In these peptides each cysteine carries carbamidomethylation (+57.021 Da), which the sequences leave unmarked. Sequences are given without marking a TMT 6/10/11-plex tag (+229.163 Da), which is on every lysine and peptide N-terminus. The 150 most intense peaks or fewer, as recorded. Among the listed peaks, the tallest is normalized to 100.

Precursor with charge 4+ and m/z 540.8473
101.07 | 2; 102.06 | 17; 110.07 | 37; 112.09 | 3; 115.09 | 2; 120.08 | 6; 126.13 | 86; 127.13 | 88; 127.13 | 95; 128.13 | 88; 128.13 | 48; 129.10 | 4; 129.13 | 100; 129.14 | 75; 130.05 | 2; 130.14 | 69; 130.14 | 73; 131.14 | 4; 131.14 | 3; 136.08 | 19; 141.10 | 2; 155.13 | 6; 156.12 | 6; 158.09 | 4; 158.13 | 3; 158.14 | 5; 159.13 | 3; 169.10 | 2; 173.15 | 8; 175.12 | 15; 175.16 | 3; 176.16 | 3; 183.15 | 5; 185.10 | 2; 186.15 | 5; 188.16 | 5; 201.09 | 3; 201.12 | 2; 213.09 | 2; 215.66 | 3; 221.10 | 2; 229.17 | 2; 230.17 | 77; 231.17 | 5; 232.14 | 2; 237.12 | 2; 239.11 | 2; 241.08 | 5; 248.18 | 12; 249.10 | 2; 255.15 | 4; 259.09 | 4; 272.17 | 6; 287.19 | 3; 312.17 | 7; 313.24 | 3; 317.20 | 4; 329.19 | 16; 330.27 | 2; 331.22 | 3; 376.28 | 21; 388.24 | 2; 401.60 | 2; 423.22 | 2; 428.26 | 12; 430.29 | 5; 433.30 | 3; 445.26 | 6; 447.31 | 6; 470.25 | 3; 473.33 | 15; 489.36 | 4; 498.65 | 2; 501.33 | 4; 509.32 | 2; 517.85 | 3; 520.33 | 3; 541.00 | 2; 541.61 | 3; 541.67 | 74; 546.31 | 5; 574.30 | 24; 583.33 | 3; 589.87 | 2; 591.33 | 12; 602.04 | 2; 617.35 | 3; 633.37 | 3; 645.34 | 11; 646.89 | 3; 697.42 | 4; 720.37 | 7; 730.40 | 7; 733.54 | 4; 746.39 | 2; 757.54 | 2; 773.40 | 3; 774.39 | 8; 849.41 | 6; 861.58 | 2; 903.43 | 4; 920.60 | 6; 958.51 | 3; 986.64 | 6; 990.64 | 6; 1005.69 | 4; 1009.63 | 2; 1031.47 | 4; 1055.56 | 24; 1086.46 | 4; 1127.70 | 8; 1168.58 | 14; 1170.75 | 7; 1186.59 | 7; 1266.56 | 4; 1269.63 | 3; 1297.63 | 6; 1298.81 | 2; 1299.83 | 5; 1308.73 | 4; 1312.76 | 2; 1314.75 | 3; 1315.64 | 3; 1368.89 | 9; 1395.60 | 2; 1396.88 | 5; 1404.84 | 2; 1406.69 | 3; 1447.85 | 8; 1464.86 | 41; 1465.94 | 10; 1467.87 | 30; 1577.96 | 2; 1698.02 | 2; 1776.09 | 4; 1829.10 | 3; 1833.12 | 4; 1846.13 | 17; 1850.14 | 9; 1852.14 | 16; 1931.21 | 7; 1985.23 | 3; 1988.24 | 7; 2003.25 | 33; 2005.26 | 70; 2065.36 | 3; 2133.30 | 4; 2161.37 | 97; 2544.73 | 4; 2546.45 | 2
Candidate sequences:
1. GLKYLHQEKK, probability 90%
Elemental formula: C89[13C]16H174N20[15N]4O23
Error: -0.0 ppm
Matched intensity: 50%
Cleavages seen: 8 of 9
Protein: Lymphokine-activated killer T-cell-originated protein kinase (PBK, Q96KB5)
Protein positions: 153-162
Organism: Homo sapiens
Order not fixed by the main ion series: L2-K3
Peak identities:
mz,ion
101.07,imm(Q)
102.06,imm(E)
110.07,imm(H)
126.13,tag reporter
127.13,tag reporter
127.13,tag reporter
128.13,tag reporter
128.13,tag reporter
129.13,tag reporter
129.14,tag reporter
130.14,tag reporter
130.14,tag reporter
131.14,tag reporter
131.14,tag reporter
136.08,imm(Y)
230.17,intact tag
231.17,intact tag iso1
287.19,b1
376.28,y1
733.54,y2
757.54,b3
920.60,b4
990.64,y4
1127.70,y5
1170.75,b6
1298.81,b7

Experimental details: This one is from Homo sapiens. Digestion protease: trypsin. The instrument in this experiment was Q Exactive HF-X. Multiply charged fragments may be listed at their singly charged m/z, since the data were charge-deconvoluted.